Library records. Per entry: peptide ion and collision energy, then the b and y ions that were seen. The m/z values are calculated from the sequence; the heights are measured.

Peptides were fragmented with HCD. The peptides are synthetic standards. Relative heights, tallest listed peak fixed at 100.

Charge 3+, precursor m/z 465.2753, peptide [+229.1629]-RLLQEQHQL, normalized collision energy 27
132.102|2 <y1>
260.160|12 <y2>
370.753|1 <b4++>
397.219|2 <y3>
435.274|16 <b5++>
499.303|43 <b6++>
567.833|100 <b7++>
631.862|4 <b8++>
997.599|7 <b6>

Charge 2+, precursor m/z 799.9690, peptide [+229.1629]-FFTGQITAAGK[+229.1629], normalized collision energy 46
376.276|17 <y1>
377.239|100 <b1>
433.297|31 <y2>
504.334|25 <y3>
524.307|44 <b2>
575.371|18 <y4>
625.355|24 <b3>
676.419|22 <y5>
682.376|27 <b4>
789.503|4 <y6>
810.435|45 <b5>
923.519|9 <b6>
974.583|2 <y8>
1024.567|7 <b7>
1095.604|3 <b8>

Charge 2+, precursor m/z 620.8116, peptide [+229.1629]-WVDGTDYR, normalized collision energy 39
175.119|14 <y1>
338.182|100 <y2>
416.250|15 <b1>
515.318|6 <b2>
611.278|15 <y5>
630.345|15 <b3>
687.366|2 <b4>
726.305|1 <y6>
788.414|2 <b5>
825.374|2 <y7>
903.441|18 <b6>

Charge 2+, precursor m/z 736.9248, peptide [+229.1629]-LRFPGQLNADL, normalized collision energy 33
132.102|2 <y1>
247.129|4 <y2>
318.166|1 <y3>
343.254|3 <b1>
400.753|2 <b5++>
432.209|2 <y4>
464.782|8 <b6++>
499.355|4 <b2>
521.324|9 <b7++>
545.293|1 <y5>
578.345|40 <b8++>
613.864|21 <b9++>
646.424|4 <b3>
671.377|100 <b10++>
800.498|1 <b5>
827.426|3 <y8>
928.557|4 <b6>
1041.641|3 <b7>
1130.595|1 <y10>
1155.684|2 <b8>

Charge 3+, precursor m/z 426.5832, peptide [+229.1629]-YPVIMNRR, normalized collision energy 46
175.119|35 <y1>
345.197|2 <y5++>
393.234|100 <b1>
394.732|1 <y6++>
443.258|4 <y7++>
445.263|1 <y3>
490.286|14 <b2>
576.303|2 <y4>
589.355|11 <b3>
689.388|2 <y5>
702.439|1 <b4>
788.456|1 <y6>

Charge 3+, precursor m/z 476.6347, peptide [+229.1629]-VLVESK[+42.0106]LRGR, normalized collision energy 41
175.119|30 <y1>
232.140|29 <y2>
329.239|72 <b1>
379.735|27 <y6++>
442.323|100 <b2>
444.257|5 <y7++>
493.791|5 <y8++>
501.326|4 <y4>
541.391|38 <b3>
550.333|12 <y9++>
670.434|14 <b4>
671.431|19 <y5>
758.463|10 <y6>
887.506|4 <y7>
927.571|8 <b6>

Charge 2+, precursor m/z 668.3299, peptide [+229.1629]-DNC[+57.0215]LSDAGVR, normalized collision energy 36
175.119|25 <y1>
274.187|1 <y2>
331.209|3 <y3>
345.197|16 <b1>
402.246|100 <y4>
459.240|5 <b2>
517.273|2 <y5>
604.305|4 <y6>
619.271|13 <b3>
717.389|3 <y7>
732.355|9 <b4>
819.387|6 <b5>
877.420|4 <y8>
934.414|64 <b6>
991.463|20 <y9>
1005.451|8 <b7>
1062.472|21 <b8>
1161.541|7 <b9>

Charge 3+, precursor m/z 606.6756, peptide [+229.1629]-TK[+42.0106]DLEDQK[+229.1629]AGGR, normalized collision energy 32
175.119|12 <y1>
232.140|2 <y2>
289.162|3 <y3>
308.679|2 <b3++>
331.218|5 <b1>
360.199|3 <y4>
423.261|97 <y6++>
480.775|20 <y7++>
501.323|2 <b2>
601.838|100 <y9++>
616.350|57 <b3>
729.434|7 <b4>
729.914|12 <b8++>
744.404|8 <y11++>
765.432|8 <b9++>
793.943|4 <b10++>
822.454|15 <b11++>
858.477|8 <b5>
973.504|29 <b6>

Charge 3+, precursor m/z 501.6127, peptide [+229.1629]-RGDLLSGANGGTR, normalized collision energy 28
175.119|11 <y1>
193.639|2 <b1++>
222.150|2 <b2++>
252.630|1 <y5++>
279.664|100 <b3++>
316.659|1 <y7++>
333.188|2 <y3>
336.206|16 <b4++>
360.175|4 <y8++>
390.210|8 <y4>
392.748|26 <b5++>
436.264|17 <b6++>
464.774|9 <b7++>
500.293|12 <b8++>
504.252|12 <y5>
557.314|13 <b9++>
558.320|3 <b3>
575.290|5 <y6>
585.825|3 <b10++>
614.336|8 <b11++>
632.311|14 <y7>
664.860|5 <b12++>
719.343|21 <y8>
784.488|3 <b5>
832.427|4 <y9>
945.511|16 <y10>

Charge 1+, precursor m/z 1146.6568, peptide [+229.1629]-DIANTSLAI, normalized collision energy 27
345.197|13 <b1>
458.281|23 <b2>
529.318|38 <b3>
643.361|32 <b4>
744.409|42 <b5>
831.441|55 <b6>
944.525|88 <b7>
1015.562|100 <b8>

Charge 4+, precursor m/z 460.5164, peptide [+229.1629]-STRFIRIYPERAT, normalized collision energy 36
120.066|13 <y1>
191.103|5 <y2>
287.153|18 <y5++>
287.679|23 <b3++>
317.202|8 <b1>
330.873|36 <b6+++>
347.204|15 <y3>
361.213|8 <b4++>
368.568|8 <b7+++>
418.250|23 <b2>
422.922|21 <b8+++>
455.273|3 <b9+++>
474.605|3 <y11+++>
476.246|18 <y4>
495.806|5 <b6++>
498.287|44 <b10+++>
503.277|5 <y8++>
508.288|3 <y12+++>
550.321|3 <b11+++>
559.819|15 <y9++>
573.299|100 <y5>
633.354|23 <y10++>
736.362|10 <y6>
746.927|8 <b10++>
849.446|5 <y7>